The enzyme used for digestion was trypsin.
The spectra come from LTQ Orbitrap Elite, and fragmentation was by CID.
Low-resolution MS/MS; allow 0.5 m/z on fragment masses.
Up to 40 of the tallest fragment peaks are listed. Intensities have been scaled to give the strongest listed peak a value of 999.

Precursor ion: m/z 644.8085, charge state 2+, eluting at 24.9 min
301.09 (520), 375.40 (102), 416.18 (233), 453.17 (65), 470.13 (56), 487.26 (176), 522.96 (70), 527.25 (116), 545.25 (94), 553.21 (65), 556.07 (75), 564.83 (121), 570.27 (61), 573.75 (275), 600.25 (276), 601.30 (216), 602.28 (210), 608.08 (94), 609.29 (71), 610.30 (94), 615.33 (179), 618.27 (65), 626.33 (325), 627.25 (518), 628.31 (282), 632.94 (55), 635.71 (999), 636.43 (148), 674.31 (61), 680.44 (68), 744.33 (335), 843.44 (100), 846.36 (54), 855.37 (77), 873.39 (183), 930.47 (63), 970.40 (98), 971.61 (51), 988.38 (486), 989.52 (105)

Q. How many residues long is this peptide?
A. The peptide has 13 residues.

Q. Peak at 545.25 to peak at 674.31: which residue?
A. The gap comes to 129.06. The residue that fits is glutamate (E), residue mass 129.04.

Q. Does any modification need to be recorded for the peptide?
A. No, none.

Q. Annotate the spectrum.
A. 301.09 y3 +PGK, 416.18 y4 +D, 487.26 y5 +A, 615.33 y6 +Q, 744.33 y7 +E, 843.44 y8 +V, 930.47 y9 +S, 573.75 y11 2+ +TD, 545.25 b6, 674.31 b7 +E, 873.39 b9 +QA, 988.38 b10 +D, 470.13 y5-NH3, 564.83 y11-H2O 2+, 600.25 y12-H2O 2+, 527.25 b6-H2O, 855.37 b9-H2O, 970.40 b10-H2O, 635.71 p-H2O 2+, 989.52 b10 isotope

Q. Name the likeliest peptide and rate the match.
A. AATDSVEQADPGK
Posterior probability: 99%
Other possibilities: n/a